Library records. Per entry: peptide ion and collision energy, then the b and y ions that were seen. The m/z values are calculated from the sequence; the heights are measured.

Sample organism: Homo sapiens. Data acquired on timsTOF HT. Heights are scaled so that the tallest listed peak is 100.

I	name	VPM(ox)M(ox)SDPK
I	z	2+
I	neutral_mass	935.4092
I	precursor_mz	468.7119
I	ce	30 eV
m/z,height (%),Ion
244.166,100,y_2
344.164,45,b_3
491.199,39,b_4
593.260,59,y_5
693.258,60,b_6
740.295,32,y_6
837.348,50,y_7
END

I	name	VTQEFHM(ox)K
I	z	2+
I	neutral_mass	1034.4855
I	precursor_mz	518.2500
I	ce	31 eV
m/z,height (%),Ion
294.148,32,y_2
431.207,31,y_3
458.225,45,b_4
578.276,80,y_4
605.293,37,b_5
707.318,67,y_5
742.352,34,b_6
835.377,100,y_6
889.387,42,b_7
936.424,79,y_7
END

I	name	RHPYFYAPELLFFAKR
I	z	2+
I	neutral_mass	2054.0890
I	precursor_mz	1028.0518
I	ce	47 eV
m/z,height (%),Ion
294.167,100,b_2
374.251,62,y_3
521.319,75,y_4
554.283,63,b_4
668.388,42,y_5
701.352,34,b_5
864.415,65,b_6
894.556,44,y_7
935.452,59,b_7
1023.599,35,y_8
1120.651,45,y_9
1161.548,27,b_9
1274.632,43,b_10
1354.752,41,y_11
1387.716,30,b_11
1501.820,41,y_12
END

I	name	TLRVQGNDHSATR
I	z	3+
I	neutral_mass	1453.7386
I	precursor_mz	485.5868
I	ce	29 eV
m/z,height (%),Ion
286.151,100,y_5^2
434.236,65,y_4
470.309,65,b_4
511.262,88,b_9^2
571.295,83,y_5
590.297,52,b_11^2
598.367,75,b_5
620.811,73,y_11^2
686.322,30,y_6
769.432,28,b_7
857.386,51,y_8
884.458,38,b_8
END

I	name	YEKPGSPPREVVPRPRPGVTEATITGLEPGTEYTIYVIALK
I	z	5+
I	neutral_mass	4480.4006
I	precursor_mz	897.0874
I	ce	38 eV
m/z,height (%),Ion
260.197,83,y_2
331.234,71,y_3
444.318,43,y_4
460.794,54,y_8^2
657.371,100,y_11^2
706.450,83,y_6
734.408,34,y_13^2
798.930,47,y_14^2
819.534,34,y_7
920.582,40,y_8
1000.545,39,b_18^2
1083.645,53,y_9
1141.564,51,b_10
1165.124,75,b_21^2
1212.688,43,y_10
1467.809,28,y_13
END